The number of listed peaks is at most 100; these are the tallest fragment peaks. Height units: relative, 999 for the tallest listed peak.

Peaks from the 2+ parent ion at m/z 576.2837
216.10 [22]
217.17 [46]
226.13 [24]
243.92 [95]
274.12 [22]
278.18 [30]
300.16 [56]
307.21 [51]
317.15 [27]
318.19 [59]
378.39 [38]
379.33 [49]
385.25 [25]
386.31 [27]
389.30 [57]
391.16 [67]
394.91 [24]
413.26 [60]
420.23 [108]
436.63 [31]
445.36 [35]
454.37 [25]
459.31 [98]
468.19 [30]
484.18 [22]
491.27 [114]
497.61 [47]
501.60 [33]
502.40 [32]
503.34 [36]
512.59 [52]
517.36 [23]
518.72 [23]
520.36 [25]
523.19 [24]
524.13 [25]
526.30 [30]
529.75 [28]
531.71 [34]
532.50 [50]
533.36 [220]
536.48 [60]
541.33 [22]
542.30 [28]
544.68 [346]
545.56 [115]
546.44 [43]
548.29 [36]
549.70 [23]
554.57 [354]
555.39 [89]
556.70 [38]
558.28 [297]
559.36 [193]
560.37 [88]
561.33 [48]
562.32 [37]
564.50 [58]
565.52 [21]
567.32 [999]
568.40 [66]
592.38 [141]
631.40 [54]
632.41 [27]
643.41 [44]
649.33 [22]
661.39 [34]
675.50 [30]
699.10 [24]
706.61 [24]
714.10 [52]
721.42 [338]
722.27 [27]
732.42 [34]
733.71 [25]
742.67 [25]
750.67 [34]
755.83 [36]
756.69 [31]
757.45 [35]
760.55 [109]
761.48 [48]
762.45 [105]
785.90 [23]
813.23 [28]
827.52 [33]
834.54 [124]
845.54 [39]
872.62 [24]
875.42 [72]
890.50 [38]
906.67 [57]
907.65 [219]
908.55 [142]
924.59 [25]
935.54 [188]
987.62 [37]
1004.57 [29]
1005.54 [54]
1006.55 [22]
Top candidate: TDTLETAIC(cam)K (0.99)
Modifications: carbamidomethylation on C9; Mass error: -1.0 ppm; Share of listed intensity explained: 37%; Cleavages seen: 8 of 9; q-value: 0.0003; From protein: Acetoin utilization protein AcuB (acuB, P39066); Organism: Bacillus subtilis; Precursor neutral mass: 1150.553 Da; Stretches of unproven order: T1-D2
Peak annotations: {"217.17": "b2", "300.16": "b3-18", "307.21": "y2", "318.19": "b3", "413.26": "b4-18", "420.23": "y3", "459.31": "y8-18^2", "491.27": "y4", "542.30": "b5-18", "567.32": "precursor-18^2", "592.38": "y5", "643.41": "b6-18", "661.39": "b6", "721.42": "y6", "722.27": "y6 13C", "732.42": "b7", "827.52": "b8-18", "834.54": "y7", "845.54": "b8", "935.54": "y8", "1005.54": "b9", "1006.55": "b9 13C"}

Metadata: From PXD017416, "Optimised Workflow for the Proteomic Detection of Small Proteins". The sample is from Bacillus subtilis subsp. subtilis str. 168. Experimental condition: strain: 168 trp+; material: cells; extract: Lys-C digest; method: LTQ Orbitrap Elite, CID. Ion dissociation was performed by CID. Fragment masses are of low resolution, good to about 0.5 m/z.